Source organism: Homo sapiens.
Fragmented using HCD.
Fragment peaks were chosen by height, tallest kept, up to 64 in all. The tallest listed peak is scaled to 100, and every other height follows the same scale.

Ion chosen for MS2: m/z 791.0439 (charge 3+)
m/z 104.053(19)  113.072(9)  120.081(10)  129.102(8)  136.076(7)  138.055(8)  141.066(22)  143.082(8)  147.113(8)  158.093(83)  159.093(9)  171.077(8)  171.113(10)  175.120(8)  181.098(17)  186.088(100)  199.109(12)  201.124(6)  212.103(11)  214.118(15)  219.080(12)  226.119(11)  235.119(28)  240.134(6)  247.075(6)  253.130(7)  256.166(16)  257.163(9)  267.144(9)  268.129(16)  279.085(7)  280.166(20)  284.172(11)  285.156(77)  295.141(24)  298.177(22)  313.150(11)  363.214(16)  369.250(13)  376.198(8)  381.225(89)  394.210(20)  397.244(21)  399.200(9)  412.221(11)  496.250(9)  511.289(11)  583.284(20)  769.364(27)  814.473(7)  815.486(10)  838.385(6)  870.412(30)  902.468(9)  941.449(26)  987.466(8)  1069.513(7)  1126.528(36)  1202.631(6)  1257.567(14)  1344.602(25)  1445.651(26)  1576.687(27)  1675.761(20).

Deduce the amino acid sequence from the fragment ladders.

Given a precursor m/z of 791.0439 and a charge of 3+, the neutral mass equals 2370.110 Da.

y fragments, read from the C-terminus, starting with one water and one proton (19.018):
y1 147.113: +128.095 = K
y2 284.172: +137.059 = H
y3 381.225: +97.053 = P
y5 583.284: +202.059 = a gap that fits A + M, or D + S (order open)
y6 769.364: +186.080 = W
y7 870.412: +101.048 = T
y8 941.449: +71.037 = A
y9 1069.513: +128.064 = Q
y10 1126.528: +57.015 = G
y11 1257.567: +131.039 = M
y12 1344.602: +87.035 = S
y13 1445.651: +101.049 = T
y14 1576.687: +131.036 = M
y15 1675.761: +99.074 = V
Remainder from the last y ion to MH+: 695.36 = a gap, left open

Beginning at a proton (1.007), read the b ions from the N-terminus:
b2 186.088: +185.081 = a gap that fits A + N, or G + Q (order open)
b3 285.156: +99.068 = V
b4 399.200: +114.044 = N
b5 496.250: +97.050 = P

Across the two ladders, b 496.250 to the complement of y 1675.761: 200.11 = a gap that fits L/I + S, or T + V (order open)

Putting the steps together: <gap 185.081>VNP<gap 200.11>VMTSMGQATW<gap 202.059>PHK. This is not a full sequence.

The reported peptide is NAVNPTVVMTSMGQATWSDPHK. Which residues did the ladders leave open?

NA weighs 185.080, for the gap of 185.081.
TV weighs 200.116, for the gap of 200.11.
SD weighs 202.059, for the gap of 202.059.
Peptide mass: 2370.110 Da (calculated).

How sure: near certain
Ion assignments: 104.053 [Imm-M]; 129.102 [y1-H2O]; 147.113 [y1]; 158.093 [a2]; 159.093 [Imm-W]; 171.113 [internal-AV]; 181.098 [internal-PT-H2O]; 186.088 [b2]; 199.109 [internal-PT]; 201.124 [internal-TV]; 212.103 [internal-NP]; 214.118 [internal-VN]; 219.080 [internal-SM]; 235.119 [internal-PH]; 257.163 [a3]; 267.144 [b3-H2O]; 268.129 [b3-NH3]; 280.166 [internal-PTV-H2O]; 284.172 [y2]; 285.156 [b3]; 295.141 [internal-NPT-H2O]; 298.177 [internal-PTV]; 313.150 [internal-NPT]; 363.214 [y3-H2O]; 381.225 [y3]; 397.244 [internal-PTVV]; 399.200 [b4]; 412.221 [internal-VNPT]; 496.250 [b5]; 583.284 [y5]; 769.364 [y6]; 838.385 [y15++]; 870.412 [y7]; 941.449 [y8]; 1069.513 [y9]; 1126.528 [y10]; 1257.567 [y11]; 1344.602 [y12]; 1445.651 [y13]; 1576.687 [y14]; 1675.761 [y15]